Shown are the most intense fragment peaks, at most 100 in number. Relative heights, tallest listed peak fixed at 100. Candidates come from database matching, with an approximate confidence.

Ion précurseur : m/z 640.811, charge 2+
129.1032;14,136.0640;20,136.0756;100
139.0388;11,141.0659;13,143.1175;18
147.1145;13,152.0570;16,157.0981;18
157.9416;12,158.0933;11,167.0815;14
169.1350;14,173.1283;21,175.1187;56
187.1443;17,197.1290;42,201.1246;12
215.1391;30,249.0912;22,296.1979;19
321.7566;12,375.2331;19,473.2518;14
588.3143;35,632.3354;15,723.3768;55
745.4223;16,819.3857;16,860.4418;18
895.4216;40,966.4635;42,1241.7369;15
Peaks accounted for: {"y1": 175.12, "y3": 375.23, "y6": 632.34, "y7": 745.42, "y8": 860.44, "b2": 249.09, "y1-NH3": 158.09}
Proposed peptide: M[+15.9949]TATDLAADVTR [0.99]
Chemical formula: C51H89N15O21S; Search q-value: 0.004; Organism: Planoprotostelium fungivorum; Precursor neutral mass: 1279.607 Da; Stretches of unproven order: M1-T2, A3-T4, A7-D9, V10-T11

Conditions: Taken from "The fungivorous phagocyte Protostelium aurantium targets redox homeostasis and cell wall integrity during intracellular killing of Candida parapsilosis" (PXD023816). Organisms in this study: Lodderomyces parapsilosis and Planoprotostelium fungivorum. Sample conditions: material: amoeba trophozoite cytoplasmic granules; medium: 2 mM phosphate buffer with Candida parapsilosis as food; extract: 2% acetic acid extract of membrane pellet, 10 kDa concentrated. Proteolytic enzyme: trypsin. The spectra were recorded on Q Exactive HF.